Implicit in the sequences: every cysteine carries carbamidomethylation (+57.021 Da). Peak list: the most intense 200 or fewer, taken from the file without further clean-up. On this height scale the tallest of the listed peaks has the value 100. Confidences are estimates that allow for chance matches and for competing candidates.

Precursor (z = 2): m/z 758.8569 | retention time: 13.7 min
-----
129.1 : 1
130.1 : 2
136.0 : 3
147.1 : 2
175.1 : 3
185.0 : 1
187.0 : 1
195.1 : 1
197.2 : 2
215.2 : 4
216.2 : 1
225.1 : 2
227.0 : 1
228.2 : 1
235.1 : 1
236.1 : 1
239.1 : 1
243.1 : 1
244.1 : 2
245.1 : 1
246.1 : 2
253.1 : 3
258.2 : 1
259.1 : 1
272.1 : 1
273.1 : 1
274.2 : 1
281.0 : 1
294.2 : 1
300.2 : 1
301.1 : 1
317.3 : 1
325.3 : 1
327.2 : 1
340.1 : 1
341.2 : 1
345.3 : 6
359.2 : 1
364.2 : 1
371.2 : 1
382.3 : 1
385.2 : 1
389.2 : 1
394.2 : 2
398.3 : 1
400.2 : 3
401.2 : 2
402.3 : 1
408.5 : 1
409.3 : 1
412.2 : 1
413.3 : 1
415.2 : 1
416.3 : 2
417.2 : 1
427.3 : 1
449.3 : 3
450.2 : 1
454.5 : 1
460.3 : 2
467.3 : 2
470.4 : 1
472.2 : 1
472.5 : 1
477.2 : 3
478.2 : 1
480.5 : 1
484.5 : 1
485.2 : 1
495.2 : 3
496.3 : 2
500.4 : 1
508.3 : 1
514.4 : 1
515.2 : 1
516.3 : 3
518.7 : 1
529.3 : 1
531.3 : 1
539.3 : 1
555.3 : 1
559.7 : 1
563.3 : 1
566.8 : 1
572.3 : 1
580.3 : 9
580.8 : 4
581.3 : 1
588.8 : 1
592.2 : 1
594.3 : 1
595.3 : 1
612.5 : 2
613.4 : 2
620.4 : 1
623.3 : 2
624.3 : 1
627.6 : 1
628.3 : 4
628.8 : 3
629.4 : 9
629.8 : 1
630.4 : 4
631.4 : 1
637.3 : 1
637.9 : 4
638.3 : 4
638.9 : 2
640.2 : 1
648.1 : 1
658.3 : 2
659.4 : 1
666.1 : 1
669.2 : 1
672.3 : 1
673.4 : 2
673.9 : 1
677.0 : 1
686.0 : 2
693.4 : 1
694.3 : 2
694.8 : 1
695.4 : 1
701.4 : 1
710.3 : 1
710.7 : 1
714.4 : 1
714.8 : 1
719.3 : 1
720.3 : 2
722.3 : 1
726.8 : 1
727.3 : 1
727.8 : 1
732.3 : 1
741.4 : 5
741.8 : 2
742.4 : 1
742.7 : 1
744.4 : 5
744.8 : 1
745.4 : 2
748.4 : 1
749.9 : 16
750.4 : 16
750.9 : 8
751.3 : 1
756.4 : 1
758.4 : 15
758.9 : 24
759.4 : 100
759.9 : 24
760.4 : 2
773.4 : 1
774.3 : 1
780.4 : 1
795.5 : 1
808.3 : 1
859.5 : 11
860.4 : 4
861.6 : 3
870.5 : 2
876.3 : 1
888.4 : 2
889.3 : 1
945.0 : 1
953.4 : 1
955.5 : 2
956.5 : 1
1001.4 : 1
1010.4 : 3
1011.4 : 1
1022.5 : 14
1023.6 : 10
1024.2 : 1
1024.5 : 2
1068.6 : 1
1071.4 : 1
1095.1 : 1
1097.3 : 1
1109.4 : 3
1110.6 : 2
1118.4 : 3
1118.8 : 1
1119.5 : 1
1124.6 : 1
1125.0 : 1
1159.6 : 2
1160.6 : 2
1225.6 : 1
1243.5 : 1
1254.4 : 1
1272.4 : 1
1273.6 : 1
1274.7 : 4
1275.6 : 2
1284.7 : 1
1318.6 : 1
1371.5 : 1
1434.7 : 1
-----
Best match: EIDHYDDLNQVR
Match confidence: 99%
Chemical formula: C64H97N19O24 | Theoretical neutral mass: 1515.6954 Da | Precursor mass error: +2.5 ppm | Backbone bonds with an ion: 10 of 11 | Source protein: Alanine--tRNA ligase (alaS, A9A565) | Precursor neutral mass: 1515.699 Da
Fragment ions:
175.1,y1
274.2,y2
516.3,y4
629.4,y5
744.4,y6
859.5,y7
1022.5,y8
1159.6,y9
580.3,y9^2
1274.7,y10
637.9,y10^2
694.3,y11^2
243.1,b2
495.2,b4
658.3,b5
888.4,b7
1001.4,b8
1243.5,b10
225.1,b2-H2O
340.1,b3-H2O
477.2,b4-H2O
640.2,b5-H2O
1225.6,b10-H2O
215.2,a2
467.3,a4
749.9,precursor-H2O^2
136.0,Imm-Y
478.2,b4-H2O isotope
659.4,b5 isotope
889.3,b7 isotope
1023.6,y8 isotope
1160.6,y9 isotope
1275.6,y10 isotope

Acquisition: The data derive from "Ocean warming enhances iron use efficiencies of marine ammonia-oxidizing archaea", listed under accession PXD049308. Sample organism: Nitrosopumilus maritimus SCM1. Sample details: strain: SCM1; material: whole cells; medium: trace metal clean medium with 1 mM ammonia. For digestion, trypsin was used. The data come from Orbitrap Fusion. The fragment scans are low resolution (about ±0.5 m/z).